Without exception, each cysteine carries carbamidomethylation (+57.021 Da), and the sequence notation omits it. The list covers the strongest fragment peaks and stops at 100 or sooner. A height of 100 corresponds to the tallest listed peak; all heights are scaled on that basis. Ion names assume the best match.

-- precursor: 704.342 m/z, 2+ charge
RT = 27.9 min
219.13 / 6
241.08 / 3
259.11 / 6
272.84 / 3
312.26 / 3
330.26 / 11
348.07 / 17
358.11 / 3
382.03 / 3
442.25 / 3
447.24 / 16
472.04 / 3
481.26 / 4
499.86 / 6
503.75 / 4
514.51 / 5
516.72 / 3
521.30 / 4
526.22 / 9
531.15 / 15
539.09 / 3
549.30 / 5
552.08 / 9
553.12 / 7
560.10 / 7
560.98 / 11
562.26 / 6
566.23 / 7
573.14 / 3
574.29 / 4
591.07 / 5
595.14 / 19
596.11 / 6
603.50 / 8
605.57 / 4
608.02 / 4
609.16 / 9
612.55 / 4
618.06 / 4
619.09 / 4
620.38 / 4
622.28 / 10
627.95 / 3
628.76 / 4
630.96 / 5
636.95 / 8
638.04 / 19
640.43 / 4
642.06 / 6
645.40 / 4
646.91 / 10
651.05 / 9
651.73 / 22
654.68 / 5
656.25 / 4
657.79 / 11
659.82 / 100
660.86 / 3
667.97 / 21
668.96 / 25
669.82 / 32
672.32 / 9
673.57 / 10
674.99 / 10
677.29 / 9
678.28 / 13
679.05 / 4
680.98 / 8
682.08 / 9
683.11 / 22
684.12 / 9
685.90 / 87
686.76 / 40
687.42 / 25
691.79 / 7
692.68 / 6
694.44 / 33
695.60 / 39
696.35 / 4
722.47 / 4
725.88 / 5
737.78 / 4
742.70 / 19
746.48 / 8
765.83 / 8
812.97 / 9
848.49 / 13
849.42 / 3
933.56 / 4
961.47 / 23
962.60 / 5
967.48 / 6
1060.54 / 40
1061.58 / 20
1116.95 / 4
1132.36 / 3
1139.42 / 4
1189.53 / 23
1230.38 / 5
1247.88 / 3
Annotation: y2 +EA = 219.13, y3 +E = 348.07, y4 +V = 447.24, b5 = 549.30, b6 +A = 620.38, b8 +EV = 848.49, b9 +I = 961.47, b10 +V = 1060.54, b11 +E = 1189.53, b12++ +E = 659.82, b5-H2O = 531.15, a5 = 521.30, prec-H2O++ = 695.60, b8 isotope = 849.42, b9 isotope = 962.60, b10 isotope = 1061.58
Shortlist:
- HNAPEAEVIVEEA	99%
PTMs: none; Elemental formula: C60H94N16O23; Share of listed intensity explained: 30%; Backbone bonds with an ion: 7 of 12; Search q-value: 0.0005; Protein's organism: Eubacterium limosum

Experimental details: Derived from Eubacterium limosum. Recorded for this sample: strain: ATCC 8486; genome: CP019962.1; material: cells; treatment: gamma-butyrobetaine as growth substrate; dose: 50 mM; medium: defined anaerobic low salt medium. The digest was prepared with trypsin. Instrument = Orbitrap Fusion. The fragment scans are low resolution (about ±0.5 m/z).